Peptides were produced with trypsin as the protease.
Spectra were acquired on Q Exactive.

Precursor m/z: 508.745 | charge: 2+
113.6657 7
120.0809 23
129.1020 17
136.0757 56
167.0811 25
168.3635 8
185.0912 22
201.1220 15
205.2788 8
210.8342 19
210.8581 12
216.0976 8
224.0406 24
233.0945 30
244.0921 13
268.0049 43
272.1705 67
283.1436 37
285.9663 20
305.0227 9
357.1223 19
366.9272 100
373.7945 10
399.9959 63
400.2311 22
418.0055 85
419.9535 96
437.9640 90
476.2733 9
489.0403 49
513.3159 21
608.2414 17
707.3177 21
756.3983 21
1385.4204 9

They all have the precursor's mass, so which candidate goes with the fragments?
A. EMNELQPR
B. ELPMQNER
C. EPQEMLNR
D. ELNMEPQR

A = EMNELQPR.

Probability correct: 98%
Matched peaks: y2 = 272.1705, y3 = 400.2311, y4 = 513.3159, y6 = 756.3983, b3-H2O = 357.1223, a2 = 233.0945